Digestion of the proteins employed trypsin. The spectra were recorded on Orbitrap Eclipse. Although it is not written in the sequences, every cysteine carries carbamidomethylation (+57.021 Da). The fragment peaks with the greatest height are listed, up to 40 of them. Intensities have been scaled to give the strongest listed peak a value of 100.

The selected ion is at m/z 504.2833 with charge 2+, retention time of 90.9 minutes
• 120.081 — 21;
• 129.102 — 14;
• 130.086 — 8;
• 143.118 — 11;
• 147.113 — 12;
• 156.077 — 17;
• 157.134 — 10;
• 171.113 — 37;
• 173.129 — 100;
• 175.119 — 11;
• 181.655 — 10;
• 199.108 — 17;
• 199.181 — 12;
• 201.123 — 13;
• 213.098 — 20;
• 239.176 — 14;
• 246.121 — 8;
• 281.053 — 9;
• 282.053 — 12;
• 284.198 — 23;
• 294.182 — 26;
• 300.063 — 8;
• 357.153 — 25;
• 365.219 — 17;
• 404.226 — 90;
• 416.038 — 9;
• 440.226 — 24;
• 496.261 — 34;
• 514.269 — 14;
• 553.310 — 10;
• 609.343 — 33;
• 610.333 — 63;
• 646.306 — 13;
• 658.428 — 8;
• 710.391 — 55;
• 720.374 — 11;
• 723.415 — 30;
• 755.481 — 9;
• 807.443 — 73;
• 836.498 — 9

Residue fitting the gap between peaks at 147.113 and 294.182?
That is a gap of 147.069, so it matches phenylalanine (F) (residue mass 147.068).

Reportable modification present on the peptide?
No, none to report.

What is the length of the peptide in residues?
Residues: 9.

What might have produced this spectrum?
SIPTIMAFK (confidence 0.99)

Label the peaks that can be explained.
{"immonium F": 120.08, "y1-H2O": 129.10, "y1-NH3": 130.09, "y1": 147.11, "internal PT-CO": 171.11, "a2": 173.13, "internal PT": 199.11, "b2": 201.12, "y2": 294.18, "y3": 365.22, "y7^2": 404.23, "y4": 496.26, "internal PTIMA": 514.27, "y5": 609.34, "y6": 710.39, "y7": 807.44}